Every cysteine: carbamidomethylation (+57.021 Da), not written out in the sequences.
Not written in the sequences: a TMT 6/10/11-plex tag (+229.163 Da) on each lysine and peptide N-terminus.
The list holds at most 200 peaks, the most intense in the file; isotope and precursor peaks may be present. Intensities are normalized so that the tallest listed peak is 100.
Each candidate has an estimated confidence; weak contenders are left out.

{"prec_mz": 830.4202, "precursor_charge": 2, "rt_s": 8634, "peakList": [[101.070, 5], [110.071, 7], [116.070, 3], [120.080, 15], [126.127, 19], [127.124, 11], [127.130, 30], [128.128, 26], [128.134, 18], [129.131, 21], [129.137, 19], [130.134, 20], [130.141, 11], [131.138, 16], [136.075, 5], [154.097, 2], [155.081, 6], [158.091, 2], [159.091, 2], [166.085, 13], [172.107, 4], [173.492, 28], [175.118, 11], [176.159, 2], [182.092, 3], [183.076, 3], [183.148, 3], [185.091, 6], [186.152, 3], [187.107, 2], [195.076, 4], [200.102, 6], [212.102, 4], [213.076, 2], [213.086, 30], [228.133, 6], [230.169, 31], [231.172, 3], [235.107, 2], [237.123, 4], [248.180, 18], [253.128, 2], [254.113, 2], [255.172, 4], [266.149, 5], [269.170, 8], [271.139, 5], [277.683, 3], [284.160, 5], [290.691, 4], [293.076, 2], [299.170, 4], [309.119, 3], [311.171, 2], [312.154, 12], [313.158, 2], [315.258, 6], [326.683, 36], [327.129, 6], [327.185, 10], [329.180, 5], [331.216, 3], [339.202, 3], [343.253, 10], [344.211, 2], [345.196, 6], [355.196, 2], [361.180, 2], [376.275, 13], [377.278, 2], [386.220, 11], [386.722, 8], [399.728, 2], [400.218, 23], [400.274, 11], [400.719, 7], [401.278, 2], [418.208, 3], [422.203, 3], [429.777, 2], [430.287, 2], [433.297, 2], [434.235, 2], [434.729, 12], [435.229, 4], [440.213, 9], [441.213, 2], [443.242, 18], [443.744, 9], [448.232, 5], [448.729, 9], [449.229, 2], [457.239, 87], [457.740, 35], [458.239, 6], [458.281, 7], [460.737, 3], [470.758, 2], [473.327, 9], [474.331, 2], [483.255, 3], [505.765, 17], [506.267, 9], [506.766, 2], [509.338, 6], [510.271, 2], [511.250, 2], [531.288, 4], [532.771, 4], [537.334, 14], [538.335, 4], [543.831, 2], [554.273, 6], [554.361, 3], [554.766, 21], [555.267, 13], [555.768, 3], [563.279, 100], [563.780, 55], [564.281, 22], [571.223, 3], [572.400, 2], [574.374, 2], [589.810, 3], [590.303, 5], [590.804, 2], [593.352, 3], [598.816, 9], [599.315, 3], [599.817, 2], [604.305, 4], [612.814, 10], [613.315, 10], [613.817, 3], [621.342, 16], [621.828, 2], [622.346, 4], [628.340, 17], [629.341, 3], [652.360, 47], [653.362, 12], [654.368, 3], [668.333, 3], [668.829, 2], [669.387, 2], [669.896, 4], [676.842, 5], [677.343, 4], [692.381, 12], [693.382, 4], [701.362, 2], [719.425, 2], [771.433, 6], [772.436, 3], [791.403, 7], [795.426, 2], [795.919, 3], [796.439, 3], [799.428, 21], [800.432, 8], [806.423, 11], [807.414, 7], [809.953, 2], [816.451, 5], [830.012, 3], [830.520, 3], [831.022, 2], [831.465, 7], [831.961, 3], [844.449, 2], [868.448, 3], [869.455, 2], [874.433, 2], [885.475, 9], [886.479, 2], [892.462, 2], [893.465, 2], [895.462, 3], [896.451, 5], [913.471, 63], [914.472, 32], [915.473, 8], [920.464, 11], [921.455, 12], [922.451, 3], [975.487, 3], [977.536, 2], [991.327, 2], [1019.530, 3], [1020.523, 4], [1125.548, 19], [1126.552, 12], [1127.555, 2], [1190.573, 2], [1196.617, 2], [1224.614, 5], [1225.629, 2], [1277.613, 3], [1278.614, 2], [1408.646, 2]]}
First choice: LGHDFNPDVQAAF
How sure: 99%
Competing matches: n/a
Molecular formula: C73[13C]4H111N18[15N]O22
Intensity explained: 65%
Cleavages seen: 12 of 12
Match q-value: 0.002
Fragment assignments:
- Q immonium, 101.070
- H immonium, 110.071
- F immonium, 120.080
- reporter ion, 126.127
- reporter ion, 127.124
- reporter ion, 127.130
- reporter ion, 128.128
- reporter ion, 128.134
- reporter ion, 129.131
- reporter ion, 129.137
- reporter ion, 130.134
- reporter ion, 130.141
- reporter ion, 131.138
- y1, 166.085
- internal-QA-CO, 172.107
- internal-PD-CO, 185.091
- internal-QA, 200.102
- internal-NP, 212.102
- internal-PD, 213.086
- internal-VQ, 228.133
- cleaved tag, 230.169
- cleaved tag isotope, 231.172
- y2, 237.123
- internal-QAA, 271.139
- internal-VQA, 299.170
- internal-PDV, 312.154
- internal-PDV isotope, 313.158
- a1, 315.258
- internal-NPD, 327.129
- b1, 343.253
- b2, 400.274
- b2 isotope, 401.278
- y4-H2O, 418.208
- internal-PDVQ, 440.213
- internal-PDVQ isotope, 441.213
- b6-H2O(2+), 448.232
- b6-NH3(2+), 448.729
- b6-NH3(2+) isotope, 449.229
- b6(2+), 457.239
- b6(2+) isotope, 457.740
- b6(2+) 2nd isotope, 458.239
- b7(2+), 505.765
- b7(2+) isotope, 506.267
- b7(2+) 2nd isotope, 506.766
- a3, 509.338
- internal-PDVQA, 511.250
- b3, 537.334
- b3 isotope, 538.335
- b8-H2O(2+), 554.273
- b8-NH3(2+), 554.766
- b8-NH3(2+) isotope, 555.267
- b8-NH3(2+) 2nd isotope, 555.768
- b8(2+), 563.279
- b8(2+) isotope, 563.780
- b8(2+) 2nd isotope, 564.281
- b9-NH3(2+), 604.305
- b9(2+), 612.814
- b9(2+) isotope, 613.315
- b9(2+) 2nd isotope, 613.817
- b4, 652.360
- b4 isotope, 653.362
- b4 2nd isotope, 654.368
- b10-NH3(2+), 668.333
- b10-NH3(2+) isotope, 668.829
- b10(2+), 676.842
- b10(2+) isotope, 677.343
- a5, 771.433
- a5 isotope, 772.436
- b5, 799.428
- b5 isotope, 800.432
- a6, 885.475
- a6 isotope, 886.479
- b6-H2O, 895.462
- b6-NH3, 896.451
- b6, 913.471
- b6 isotope, 914.472
- b6 2nd isotope, 915.473
- b8, 1125.548
- b8 isotope, 1126.552
- b8 2nd isotope, 1127.555
- a9, 1196.617
- b9, 1224.614

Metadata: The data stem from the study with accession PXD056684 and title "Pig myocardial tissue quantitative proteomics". This one is from Sus scrofa domesticus. Recorded for this sample: strain: Large White; material: myocardial tissue. Enzyme used for proteolysis: trypsin. Instrument = Orbitrap Fusion; fragmentation = HCD.